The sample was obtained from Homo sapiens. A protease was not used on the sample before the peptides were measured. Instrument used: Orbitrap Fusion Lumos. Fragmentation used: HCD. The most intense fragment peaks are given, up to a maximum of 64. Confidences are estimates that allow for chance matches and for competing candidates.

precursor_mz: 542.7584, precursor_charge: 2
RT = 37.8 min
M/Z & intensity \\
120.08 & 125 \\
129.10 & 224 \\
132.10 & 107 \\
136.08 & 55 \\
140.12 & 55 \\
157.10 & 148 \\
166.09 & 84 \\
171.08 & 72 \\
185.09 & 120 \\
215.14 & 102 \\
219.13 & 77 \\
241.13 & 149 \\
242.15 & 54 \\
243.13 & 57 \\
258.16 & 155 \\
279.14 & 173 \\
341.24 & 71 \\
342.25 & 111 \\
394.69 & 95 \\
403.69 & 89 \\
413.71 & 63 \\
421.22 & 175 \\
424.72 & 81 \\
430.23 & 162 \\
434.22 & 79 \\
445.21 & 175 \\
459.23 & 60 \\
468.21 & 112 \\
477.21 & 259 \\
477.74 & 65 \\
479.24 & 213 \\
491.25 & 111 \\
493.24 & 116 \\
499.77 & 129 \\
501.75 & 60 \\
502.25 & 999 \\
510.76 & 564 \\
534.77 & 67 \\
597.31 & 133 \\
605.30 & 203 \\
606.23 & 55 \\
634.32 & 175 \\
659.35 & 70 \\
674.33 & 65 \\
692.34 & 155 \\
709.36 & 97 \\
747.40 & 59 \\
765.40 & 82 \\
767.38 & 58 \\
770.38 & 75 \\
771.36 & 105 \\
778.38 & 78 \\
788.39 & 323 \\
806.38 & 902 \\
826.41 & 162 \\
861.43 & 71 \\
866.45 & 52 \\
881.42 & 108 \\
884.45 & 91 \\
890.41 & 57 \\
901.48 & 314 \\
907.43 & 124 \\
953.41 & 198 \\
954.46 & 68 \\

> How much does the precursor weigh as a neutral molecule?
1083.502 Da = 2 × (m/z − 1.00728).

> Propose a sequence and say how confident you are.
TRYPSSNM(ox)L
Conf.: 99%

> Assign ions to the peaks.
132.10 is y1 | 136.08 is immonium Y | 215.14 is y2-CH4SO | 241.13 is b2-NH3 | 258.16 is b2 | 279.14 is y2 | 394.69 is b7-H2O++ | 403.69 is b7++ | 421.22 is b3 | 468.21 is b8-H2O++ | 477.21 is b8++ | 510.76 is precursor-CH4SO++ | 605.30 is b5 | 674.33 is b6-H2O | 692.34 is b6 | 778.38 is a7 | 806.38 is b7 | 953.41 is b8